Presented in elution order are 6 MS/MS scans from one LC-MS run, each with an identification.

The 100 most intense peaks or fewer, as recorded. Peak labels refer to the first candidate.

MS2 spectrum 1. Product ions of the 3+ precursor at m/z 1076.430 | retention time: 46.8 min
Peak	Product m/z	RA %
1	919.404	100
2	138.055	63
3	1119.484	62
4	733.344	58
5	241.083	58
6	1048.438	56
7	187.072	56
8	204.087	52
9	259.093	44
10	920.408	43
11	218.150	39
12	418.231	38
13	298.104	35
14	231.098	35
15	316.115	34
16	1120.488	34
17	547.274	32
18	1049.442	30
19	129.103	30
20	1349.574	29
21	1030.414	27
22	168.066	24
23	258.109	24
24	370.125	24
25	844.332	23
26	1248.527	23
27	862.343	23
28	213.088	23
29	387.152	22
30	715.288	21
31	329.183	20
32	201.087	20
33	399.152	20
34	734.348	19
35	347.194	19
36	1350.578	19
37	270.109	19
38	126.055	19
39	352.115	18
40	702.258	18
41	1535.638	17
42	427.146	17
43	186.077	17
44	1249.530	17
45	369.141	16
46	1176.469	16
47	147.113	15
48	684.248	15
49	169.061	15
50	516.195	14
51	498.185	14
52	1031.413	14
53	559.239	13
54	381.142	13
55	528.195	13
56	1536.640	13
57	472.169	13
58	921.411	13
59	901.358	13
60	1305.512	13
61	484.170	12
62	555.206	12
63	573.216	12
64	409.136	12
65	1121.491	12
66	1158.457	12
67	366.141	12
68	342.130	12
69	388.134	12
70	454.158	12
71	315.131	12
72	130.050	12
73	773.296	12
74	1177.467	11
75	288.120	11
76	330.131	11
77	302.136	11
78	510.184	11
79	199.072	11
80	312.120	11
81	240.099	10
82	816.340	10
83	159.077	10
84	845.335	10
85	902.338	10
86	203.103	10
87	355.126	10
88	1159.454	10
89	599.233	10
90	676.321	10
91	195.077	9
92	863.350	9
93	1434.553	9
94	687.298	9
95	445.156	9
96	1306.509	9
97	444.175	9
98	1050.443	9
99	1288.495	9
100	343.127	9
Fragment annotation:
919.40: y9
1119.48: y11
733.34: y7
241.08: internal-EE-H2O
1048.44: y10
187.07: b2
259.09: internal-EE
920.41: y9 13C
218.15: y2
418.23: y4
298.10: internal-EGE-H2O
231.10: internal-ET
316.12: internal-EGE
1120.49: y11 13C
547.27: y5
1049.44: y10 13C
129.10: y1-H2O
1349.57: y13
258.11: internal-EQ
370.13: internal-EEE-H2O
844.33: b8-H2O
1248.53: y12
862.34: b8
213.09: internal-ET-H2O
387.15: internal-EQE
715.29: b7-H2O
329.18: y3-H2O
201.09: internal-EA
734.35: y7 13C
347.19: y3
1350.58: y13 13C
270.11: internal-GET-H2O
1535.64: y15
1249.53: y12 13C
369.14: internal-EQE-H2O
1176.47: b11
147.11: y1
169.06: b2-H2O
516.20: b10-NH3²⁺
1536.64: y15 13C
472.17: b5-H2O
921.41: y9 13C2
901.36: b9-H2O
1305.51: b12
1121.49: y11 13C2
1158.46: b11-H2O
388.13: internal-EEE
315.13: internal-GEQ
773.30: b14-H2O²⁺
1177.47: b11 13C
288.12: internal-GET
330.13: internal-EAE
302.14: internal-TEA
312.12: internal-EAE-H2O
240.10: internal-EQ-H2O
159.08: a2
845.34: b8-H2O 13C
902.34: b9-NH3
203.10: internal-ET-CO
1159.45: b11-H2O 13C
676.32: y6
863.35: b8 13C
1434.55: b13
445.16: internal-EEEG
1306.51: b12 13C
444.18: internal-EGEQ
1050.44: y10 13C2
1288.50: b12-NH3
343.13: b4-H2O
Putative IDs: {"EGSSEKDEGEQEEEEGETEAEGEGEEAEAK": "confident"}

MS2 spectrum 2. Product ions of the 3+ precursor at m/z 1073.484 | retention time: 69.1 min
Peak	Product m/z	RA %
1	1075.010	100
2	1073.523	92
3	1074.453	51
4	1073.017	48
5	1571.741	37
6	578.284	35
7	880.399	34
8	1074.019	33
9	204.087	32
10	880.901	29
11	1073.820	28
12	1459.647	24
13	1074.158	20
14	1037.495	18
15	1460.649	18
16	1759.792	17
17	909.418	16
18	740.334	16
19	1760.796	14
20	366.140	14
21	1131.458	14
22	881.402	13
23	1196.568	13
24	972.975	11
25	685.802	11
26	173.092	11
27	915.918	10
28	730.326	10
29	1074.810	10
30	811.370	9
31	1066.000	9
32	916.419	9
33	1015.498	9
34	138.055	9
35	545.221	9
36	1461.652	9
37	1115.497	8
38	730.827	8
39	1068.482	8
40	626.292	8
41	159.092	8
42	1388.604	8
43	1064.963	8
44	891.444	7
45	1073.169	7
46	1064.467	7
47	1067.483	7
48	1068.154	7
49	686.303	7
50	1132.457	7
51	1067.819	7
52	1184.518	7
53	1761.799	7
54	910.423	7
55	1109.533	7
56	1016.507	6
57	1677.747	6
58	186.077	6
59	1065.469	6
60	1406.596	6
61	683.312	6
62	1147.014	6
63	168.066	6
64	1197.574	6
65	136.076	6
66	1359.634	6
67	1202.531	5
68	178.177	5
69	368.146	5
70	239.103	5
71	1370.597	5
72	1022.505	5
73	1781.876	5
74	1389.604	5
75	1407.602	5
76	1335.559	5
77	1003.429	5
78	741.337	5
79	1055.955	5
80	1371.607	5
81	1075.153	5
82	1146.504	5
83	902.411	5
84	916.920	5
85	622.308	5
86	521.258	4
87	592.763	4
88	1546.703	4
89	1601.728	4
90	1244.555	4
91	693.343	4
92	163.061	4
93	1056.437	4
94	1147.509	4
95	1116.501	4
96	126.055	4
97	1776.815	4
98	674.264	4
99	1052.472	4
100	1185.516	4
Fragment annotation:
880.40: y17²⁺
880.90: y17²⁺ 13C
1459.65: b12
1460.65: b12 13C
1759.79: y17
909.42: y9
1760.80: y17 13C
881.40: y17²⁺ 13C2
1196.57: y12
685.80: b11-H2O²⁺
173.09: internal-AT
915.92: y18²⁺
730.33: b12²⁺
916.42: y18²⁺ 13C
1461.65: b12 13C2
1115.50: b9
730.83: b12²⁺ 13C
1068.48: precursor-H2O³⁺ 13C3
159.09: immonium W
1388.60: b11
1067.48: precursor-H2O³⁺
1068.15: precursor-H2O³⁺ 13C2
686.30: b11-H2O²⁺ 13C
1067.82: precursor-H2O³⁺ 13C
1184.52: b10-H2O
1761.80: y17 13C2
910.42: y9 13C
1109.53: y11
1147.01: b20-H2O²⁺ 13C
1197.57: y12 13C
136.08: immonium Y
1359.63: y13
1202.53: b10
1370.60: b11-H2O
1022.51: y10
1389.60: b11 13C
1003.43: b17-NH3²⁺
1371.61: b11-H2O 13C
1146.50: b20-H2O²⁺
916.92: y18²⁺ 13C2
622.31: y6
521.26: y5
592.76: b10-H2O²⁺
1244.56: y23-H2O²⁺
693.34: y7
1147.51: b20-H2O²⁺ 13C2
1116.50: b9 13C
1052.47: y20²⁺
1185.52: b10-H2O 13C
Putative IDs: {"[Gln->pyro-Glu]-QHEHVVEC[Carbamidomethyl]ISWAPESSYSSISEATGSETK": "confident"}

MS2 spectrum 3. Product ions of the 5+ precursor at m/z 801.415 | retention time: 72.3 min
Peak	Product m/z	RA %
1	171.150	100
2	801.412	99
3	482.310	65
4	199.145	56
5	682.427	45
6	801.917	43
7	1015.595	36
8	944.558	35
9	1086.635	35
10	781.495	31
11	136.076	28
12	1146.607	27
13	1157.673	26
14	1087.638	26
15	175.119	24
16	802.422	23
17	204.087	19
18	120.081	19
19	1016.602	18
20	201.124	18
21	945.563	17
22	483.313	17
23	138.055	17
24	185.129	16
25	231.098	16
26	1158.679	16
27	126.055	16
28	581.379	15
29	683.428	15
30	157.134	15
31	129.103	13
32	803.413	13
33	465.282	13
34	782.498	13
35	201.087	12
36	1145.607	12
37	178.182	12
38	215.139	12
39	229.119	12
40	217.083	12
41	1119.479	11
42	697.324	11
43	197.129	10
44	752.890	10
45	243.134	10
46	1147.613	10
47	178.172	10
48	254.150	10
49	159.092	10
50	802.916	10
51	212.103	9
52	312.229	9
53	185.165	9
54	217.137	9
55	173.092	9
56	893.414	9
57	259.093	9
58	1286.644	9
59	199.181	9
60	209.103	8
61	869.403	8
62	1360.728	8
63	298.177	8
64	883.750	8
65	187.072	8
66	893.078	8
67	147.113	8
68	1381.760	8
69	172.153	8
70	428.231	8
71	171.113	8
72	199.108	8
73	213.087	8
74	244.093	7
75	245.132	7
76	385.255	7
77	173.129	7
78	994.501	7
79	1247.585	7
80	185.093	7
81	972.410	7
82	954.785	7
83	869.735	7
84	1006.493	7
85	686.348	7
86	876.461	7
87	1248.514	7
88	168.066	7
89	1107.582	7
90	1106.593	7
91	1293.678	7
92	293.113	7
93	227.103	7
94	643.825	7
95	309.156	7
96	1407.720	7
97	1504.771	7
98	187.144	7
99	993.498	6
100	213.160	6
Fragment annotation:
171.15: a2
801.41: precursor⁵⁺
482.31: y4
199.15: b2
682.43: y6
1015.60: y9
944.56: y8
1086.64: y10
781.50: y7
136.08: immonium Y
1157.67: y11
1087.64: y10 13C
175.12: y1
1016.60: y9 13C
201.12: internal-VT
945.56: y8 13C
483.31: y4 13C
185.13: internal-LA
231.10: internal-ET
1158.68: y11 13C
581.38: y5
683.43: y6 13C
157.13: internal-LA-CO
465.28: y4-NH3
782.50: y7 13C
201.09: internal-AE
215.14: internal-TL
197.13: internal-VP
159.09: immonium W
312.23: b3
185.17: internal-VL-CO
173.09: internal-AT
209.10: internal-AH
298.18: internal-TVP
1381.76: y13
172.15: a2 13C
171.11: internal-GL
213.09: internal-ET-H2O
244.09: internal-QD
385.26: y3
173.13: internal-VT-CO
1107.58: b11
187.14: internal-TL-CO
213.16: internal-VL
Putative IDs: {"VVLAETTNAHATLTGLHYYHQDWSHAAAYVTVPPLR": "probable"}

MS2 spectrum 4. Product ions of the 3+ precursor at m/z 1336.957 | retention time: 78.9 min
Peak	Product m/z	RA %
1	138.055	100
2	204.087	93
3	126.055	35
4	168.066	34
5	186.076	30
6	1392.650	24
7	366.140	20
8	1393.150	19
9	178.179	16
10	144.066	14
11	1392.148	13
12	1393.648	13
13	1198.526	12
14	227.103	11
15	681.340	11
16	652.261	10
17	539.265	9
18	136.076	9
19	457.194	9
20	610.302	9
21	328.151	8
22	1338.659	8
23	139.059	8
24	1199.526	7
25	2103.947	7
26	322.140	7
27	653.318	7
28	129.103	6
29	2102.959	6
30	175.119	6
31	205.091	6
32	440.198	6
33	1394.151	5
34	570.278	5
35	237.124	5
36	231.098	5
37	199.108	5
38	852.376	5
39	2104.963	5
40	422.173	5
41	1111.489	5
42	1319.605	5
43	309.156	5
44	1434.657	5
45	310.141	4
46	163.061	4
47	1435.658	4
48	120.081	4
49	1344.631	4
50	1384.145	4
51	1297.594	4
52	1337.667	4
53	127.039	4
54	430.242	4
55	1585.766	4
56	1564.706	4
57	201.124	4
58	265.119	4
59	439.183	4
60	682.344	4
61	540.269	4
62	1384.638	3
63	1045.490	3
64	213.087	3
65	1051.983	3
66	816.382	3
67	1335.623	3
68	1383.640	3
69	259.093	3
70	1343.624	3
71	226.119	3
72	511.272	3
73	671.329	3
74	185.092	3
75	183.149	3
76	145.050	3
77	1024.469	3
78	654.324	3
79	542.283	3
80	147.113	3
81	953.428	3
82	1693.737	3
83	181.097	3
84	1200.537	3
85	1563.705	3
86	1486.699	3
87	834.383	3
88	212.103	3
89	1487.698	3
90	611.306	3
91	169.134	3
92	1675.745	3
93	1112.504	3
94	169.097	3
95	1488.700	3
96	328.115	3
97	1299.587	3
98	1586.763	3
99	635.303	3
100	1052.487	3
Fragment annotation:
1392.65: y26²⁺ 13C
1393.15: y26²⁺ 13C2
1392.15: y26²⁺
1393.65: y26²⁺ 13C3
1198.53: y11
652.26: y5
136.08: immonium Y
1199.53: y11 13C
2103.95: y19 13C
322.14: b3
129.10: y1-H2O
2102.96: y19
237.12: a2
852.38: y7
2104.96: y19 13C2
422.17: y3
1111.49: y10
1434.66: y13
1435.66: y13 13C
1297.59: y12
1564.71: y14 13C
265.12: b2
1045.49: b10-H2O
1051.98: y19²⁺
1343.62: y25²⁺
1024.47: y9
147.11: y1
953.43: y8
1200.54: y11 13C2
1563.71: y14
1052.49: y19²⁺ 13C
Putative IDs: {"TYGAPETELTYPPNMVAAPLAEEEHVSSATSITEC[Carbamidomethyl]DK": "confident"}

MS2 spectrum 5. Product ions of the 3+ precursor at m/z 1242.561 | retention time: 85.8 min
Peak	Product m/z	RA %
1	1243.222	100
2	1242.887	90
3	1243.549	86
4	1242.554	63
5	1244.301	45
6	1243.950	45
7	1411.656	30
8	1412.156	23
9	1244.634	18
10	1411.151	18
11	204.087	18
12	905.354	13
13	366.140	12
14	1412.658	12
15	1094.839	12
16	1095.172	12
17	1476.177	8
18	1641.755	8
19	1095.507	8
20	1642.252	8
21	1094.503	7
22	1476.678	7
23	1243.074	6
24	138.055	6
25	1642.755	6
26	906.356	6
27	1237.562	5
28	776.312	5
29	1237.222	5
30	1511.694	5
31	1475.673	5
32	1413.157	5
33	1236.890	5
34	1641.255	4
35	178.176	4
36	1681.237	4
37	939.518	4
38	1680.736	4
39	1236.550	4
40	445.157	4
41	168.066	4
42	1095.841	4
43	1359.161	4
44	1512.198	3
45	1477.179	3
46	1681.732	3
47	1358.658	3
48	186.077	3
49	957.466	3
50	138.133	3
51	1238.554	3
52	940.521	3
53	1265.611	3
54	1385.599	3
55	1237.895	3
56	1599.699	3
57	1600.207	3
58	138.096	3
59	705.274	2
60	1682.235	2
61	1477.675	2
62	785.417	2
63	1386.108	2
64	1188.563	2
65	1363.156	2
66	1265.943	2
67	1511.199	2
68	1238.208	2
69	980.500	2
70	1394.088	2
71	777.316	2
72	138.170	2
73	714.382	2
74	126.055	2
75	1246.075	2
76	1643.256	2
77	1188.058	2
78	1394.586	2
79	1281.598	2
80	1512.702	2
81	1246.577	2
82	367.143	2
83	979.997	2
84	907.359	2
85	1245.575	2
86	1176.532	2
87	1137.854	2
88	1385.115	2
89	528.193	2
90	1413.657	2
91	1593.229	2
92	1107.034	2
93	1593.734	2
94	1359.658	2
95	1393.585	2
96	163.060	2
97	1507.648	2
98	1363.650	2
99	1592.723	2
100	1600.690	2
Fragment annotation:
1243.22: precursor³⁺ 13C2
1242.89: precursor³⁺ 13C
1243.55: precursor³⁺ 13C3
1242.55: precursor³⁺
1411.66: y25²⁺ 13C
1412.16: y25²⁺ 13C2
1411.15: y25²⁺
905.35: b8
1412.66: y25²⁺ 13C3
1476.18: y26²⁺ 13C
1641.76: y29²⁺ 13C
1642.25: y29²⁺ 13C2
1476.68: y26²⁺ 13C2
1642.76: y29²⁺ 13C3
906.36: b8 13C
1237.56: precursor-H2O³⁺ 13C3
776.31: b7
1237.22: precursor-H2O³⁺ 13C2
1511.69: y27²⁺ 13C
1475.67: y26²⁺
1236.89: precursor-H2O³⁺ 13C
1641.26: y29²⁺
1236.55: precursor-H2O³⁺
445.16: b4
1512.20: y27²⁺ 13C2
1477.18: y26²⁺ 13C3
957.47: y9
705.27: b6
785.42: y7
1188.56: y21²⁺ 13C
1511.20: y27²⁺
777.32: b7 13C
714.38: y6
1246.08: y22²⁺ 13C
1188.06: y21²⁺
1512.70: y27²⁺ 13C3
1246.58: y22²⁺ 13C2
907.36: b8 13C2
1245.58: y22²⁺
1385.12: b24²⁺
1593.23: y28²⁺ 13C
1593.73: y28²⁺ 13C2
1592.72: y28²⁺
Putative IDs: {"AEDEPYAEPYADYGGLQEHVYEEIGDAPELEAR": "confident"}

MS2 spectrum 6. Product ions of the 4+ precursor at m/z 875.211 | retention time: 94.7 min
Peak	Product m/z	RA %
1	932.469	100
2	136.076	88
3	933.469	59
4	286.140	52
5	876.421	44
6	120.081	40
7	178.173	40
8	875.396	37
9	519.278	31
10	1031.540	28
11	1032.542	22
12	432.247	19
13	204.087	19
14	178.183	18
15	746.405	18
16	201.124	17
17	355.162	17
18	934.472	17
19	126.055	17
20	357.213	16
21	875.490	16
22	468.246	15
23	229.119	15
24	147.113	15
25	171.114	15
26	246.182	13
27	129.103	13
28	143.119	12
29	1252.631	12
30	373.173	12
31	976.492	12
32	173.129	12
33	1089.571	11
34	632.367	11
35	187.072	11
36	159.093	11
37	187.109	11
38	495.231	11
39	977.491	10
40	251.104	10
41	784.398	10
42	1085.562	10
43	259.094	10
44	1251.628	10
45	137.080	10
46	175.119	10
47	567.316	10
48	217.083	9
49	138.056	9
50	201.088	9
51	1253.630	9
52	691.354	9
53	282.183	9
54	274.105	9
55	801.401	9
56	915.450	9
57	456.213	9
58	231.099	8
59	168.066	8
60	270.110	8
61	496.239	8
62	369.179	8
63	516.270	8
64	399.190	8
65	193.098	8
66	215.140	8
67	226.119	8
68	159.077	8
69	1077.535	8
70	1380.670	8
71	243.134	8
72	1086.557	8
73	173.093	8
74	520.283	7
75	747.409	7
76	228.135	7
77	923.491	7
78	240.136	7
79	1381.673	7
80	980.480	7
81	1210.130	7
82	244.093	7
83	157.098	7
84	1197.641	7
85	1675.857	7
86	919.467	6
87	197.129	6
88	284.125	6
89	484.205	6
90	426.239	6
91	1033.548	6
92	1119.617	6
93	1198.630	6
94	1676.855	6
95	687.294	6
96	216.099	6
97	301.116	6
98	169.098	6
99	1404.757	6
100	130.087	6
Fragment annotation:
932.47: y9
136.08: immonium Y
933.47: y9 13C
286.14: b3
519.28: y5
1031.54: y10
1032.54: y10 13C
432.25: y4
746.41: y7
201.12: internal-SI
934.47: y9 13C2
357.21: y3-H2O
229.12: internal-EV
147.11: y1
171.11: b2
246.18: y2
129.10: y1-H2O
143.12: a2
1252.63: y12 13C
373.17: internal-ADVS
173.13: internal-SI-CO
632.37: y6
187.07: internal-AD
187.11: internal-VS
1251.63: y12
137.08: immonium Y 13C
567.32: b6-H2O
217.08: internal-SE
1253.63: y12 13C2
274.11: internal-SGE
801.40: b8
915.45: y9-NH3
516.27: y10²⁺
215.14: internal-TL
159.08: internal-AD-CO
1380.67: y13
520.28: y5 13C
747.41: y7 13C
228.14: internal-NI
1381.67: y13 13C
244.09: internal-EN
157.10: internal-VG
1197.64: b12-H2O
1675.86: y16
197.13: internal-PV
1033.55: y10 13C2
1198.63: y23²⁺
1676.86: y16 13C
216.10: internal-EN-CO
301.12: internal-GEN
169.10: internal-VS-H2O
130.09: y1-NH3
Putative IDs: {"VADVSISEVTTLLGNVHSPVVEGYVGENISGEVK": "confident"}

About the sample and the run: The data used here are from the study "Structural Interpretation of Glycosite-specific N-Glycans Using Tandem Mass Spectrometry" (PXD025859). Proteins reduced (DTT), alkylated (iodoacetamide), trypsin digested twice, desalted on C18/HLB; intact glycopeptides enriched by Oasis MAX and/or ZIC-HILIC in different orders; some treated with exoglycosidases; LC-MS/MS on Orbitrap Fusion Lumos with stepped collision energy. The sample: organism: Mus musculus; material: brain; treatment: sialidase. The sample was digested using trypsin. Tandem mass spectra were obtained on Orbitrap Fusion Lumos by means of HCD fragmentation.